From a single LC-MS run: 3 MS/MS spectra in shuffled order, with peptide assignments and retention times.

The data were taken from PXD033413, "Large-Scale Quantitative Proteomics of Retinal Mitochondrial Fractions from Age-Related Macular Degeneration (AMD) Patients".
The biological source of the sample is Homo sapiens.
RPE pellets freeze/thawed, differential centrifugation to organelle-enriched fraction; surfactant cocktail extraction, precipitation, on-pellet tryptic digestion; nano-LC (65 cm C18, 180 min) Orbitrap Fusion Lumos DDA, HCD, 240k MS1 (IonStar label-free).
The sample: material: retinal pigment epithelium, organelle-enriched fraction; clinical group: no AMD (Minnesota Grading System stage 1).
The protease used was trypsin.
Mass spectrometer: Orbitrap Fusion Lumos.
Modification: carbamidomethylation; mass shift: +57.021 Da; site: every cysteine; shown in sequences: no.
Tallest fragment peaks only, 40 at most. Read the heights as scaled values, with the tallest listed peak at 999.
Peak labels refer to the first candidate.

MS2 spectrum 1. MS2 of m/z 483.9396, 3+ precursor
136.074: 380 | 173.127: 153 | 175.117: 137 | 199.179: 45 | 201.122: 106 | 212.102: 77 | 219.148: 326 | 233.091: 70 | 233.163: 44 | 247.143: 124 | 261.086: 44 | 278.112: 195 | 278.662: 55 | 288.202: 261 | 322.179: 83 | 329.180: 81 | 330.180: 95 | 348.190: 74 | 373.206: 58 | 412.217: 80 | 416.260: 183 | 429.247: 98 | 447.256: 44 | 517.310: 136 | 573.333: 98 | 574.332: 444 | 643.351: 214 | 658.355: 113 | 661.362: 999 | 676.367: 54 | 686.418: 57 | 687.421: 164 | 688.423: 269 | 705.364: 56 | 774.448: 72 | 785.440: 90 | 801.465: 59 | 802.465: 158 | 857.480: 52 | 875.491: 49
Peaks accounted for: 175.117 y1 +R | 288.202 y2 +L | 416.260 y4 +GA | 517.310 y5 +T | 574.332 y6 +G | 661.362 y7 +S | 774.448 y8 +I | 875.491 y9 +T | 247.143 b2 +FV | 348.190 b3 +T | 447.256 b4 +V | 676.367 b6 +QT | 278.662 y6-H2O^2 | 643.351 y7-H2O | 322.179 y7-H2O^2 | 857.480 y9-H2O | 330.180 b3-H2O | 429.247 b4-H2O | 658.355 b6-H2O | 219.148 a2 | 173.127 int. VT-CO | 201.122 int. VT | 329.180 int. TVQ
Candidate: FVTVQTISGTGALR (confident, 99%)
RT (min): 74.9

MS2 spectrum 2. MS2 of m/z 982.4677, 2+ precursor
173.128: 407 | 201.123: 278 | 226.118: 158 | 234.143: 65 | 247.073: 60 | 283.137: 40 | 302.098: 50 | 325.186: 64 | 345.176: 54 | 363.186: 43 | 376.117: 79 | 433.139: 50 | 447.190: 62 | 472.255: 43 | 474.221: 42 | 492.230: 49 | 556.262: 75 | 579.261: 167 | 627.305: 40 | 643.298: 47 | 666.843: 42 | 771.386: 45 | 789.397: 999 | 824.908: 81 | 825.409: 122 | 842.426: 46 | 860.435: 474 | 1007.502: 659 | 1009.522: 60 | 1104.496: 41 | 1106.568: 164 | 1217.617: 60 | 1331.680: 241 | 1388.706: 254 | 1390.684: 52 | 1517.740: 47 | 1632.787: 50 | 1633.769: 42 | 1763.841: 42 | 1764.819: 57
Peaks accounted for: 234.143 y2 +SK | 363.186 y3 +E | 492.230 y4 +E | 579.261 y5 +S | 789.397 y7 +PL | 860.435 y8 +A | 1007.502 y9 +F | 1106.568 y10 +V | 1331.680 y12 +PQ | 1388.706 y13 +G | 1517.740 y14 +E | 201.123 b2 +TV | 447.190 b4 +MD | 1104.496 b10 | 345.176 y3-H2O | 474.221 y4-H2O | 771.386 y7-H2O | 842.426 y8-H2O | 173.128 a2 | 226.118 int. PQ | 247.073 int. MD | 283.137 int. GPQ | 302.098 int. DEG | 325.186 int. PQV | 376.117 int. MDE | 433.139 int. MDEG | 472.255 int. PQVF | 556.262 int. PLSEE
Candidate: TVMDEGPQVFAPLSEESK (confident, 99%)
RT (min): 96.5

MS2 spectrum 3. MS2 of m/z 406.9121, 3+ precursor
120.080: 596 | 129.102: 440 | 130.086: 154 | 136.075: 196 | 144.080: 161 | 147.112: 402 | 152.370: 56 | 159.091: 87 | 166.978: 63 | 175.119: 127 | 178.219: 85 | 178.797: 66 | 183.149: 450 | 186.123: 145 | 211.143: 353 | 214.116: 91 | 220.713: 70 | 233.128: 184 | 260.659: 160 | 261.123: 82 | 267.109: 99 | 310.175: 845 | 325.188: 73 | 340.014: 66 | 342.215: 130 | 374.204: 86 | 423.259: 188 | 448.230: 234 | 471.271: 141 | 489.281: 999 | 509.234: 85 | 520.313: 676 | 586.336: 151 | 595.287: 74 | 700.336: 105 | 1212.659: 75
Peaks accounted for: 147.112 y1 +K | 310.175 y2 +Y | 423.259 y3 +I | 520.313 y4 +P | 260.659 y4^2 | 214.116 b2 +NV | 342.215 b3 +K | 489.281 b4 +F | 586.336 b5 +P | 129.102 y1-H2O | 130.086 y1-NH3 | 325.188 b3-NH3 | 471.271 b4-H2O | 186.123 a2 | 183.149 int. PL-CO | 211.143 int. PL | 374.204 int. PIY | 120.080 F immonium | 136.075 Y immonium
Candidate: NVKFPLPIYK (confident, 99%)
RT (min): 78.3